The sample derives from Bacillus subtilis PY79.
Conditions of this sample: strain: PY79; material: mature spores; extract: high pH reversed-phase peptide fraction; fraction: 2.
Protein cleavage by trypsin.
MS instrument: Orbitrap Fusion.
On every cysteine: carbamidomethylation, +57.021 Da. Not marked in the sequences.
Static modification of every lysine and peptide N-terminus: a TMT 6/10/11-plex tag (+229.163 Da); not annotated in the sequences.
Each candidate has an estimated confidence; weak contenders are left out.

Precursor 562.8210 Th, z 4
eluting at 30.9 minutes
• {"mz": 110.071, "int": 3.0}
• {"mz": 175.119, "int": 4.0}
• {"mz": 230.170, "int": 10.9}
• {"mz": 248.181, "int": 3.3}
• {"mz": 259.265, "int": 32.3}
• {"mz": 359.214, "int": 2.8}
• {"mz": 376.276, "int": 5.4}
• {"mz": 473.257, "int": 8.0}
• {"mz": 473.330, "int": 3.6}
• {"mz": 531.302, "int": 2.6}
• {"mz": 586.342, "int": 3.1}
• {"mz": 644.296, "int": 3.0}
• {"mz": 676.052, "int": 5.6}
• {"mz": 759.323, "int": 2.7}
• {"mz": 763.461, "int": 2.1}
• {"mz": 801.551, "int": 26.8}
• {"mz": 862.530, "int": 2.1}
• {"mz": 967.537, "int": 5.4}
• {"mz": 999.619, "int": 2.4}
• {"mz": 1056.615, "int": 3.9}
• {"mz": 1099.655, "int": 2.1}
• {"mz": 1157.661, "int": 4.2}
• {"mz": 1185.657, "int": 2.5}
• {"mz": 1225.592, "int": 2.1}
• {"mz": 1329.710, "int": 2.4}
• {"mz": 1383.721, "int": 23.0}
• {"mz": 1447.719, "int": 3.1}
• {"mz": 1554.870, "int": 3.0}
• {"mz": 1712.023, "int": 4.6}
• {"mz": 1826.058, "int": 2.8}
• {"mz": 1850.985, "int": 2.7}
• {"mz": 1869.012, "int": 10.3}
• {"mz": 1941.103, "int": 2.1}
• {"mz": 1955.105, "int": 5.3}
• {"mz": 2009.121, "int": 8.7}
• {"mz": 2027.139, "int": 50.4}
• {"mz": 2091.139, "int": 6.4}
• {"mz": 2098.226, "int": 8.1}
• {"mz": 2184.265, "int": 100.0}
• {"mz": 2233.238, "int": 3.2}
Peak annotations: 801.55 = y5, 1383.72 = b8-64, 230.17 = whole tag, 473.26 = b2, 1712.02 = y11-64, 1157.66 = a6, 175.12 = y1, 1056.62 = b5, 1447.72 = b8, 1826.06 = y12-64, 359.21 = b1, 1185.66 = b6, 999.62 = y7-64
Interpretation: ENPEKEM(ox)DVAVKR [probable]
Modified residues: oxidation on M7; Cleavages seen: 6 of 12; Protein: Regulator of sigma-W protease RasP (rasP, O31754); Protein positions: 246-258; Protein's organism: Bacillus subtilis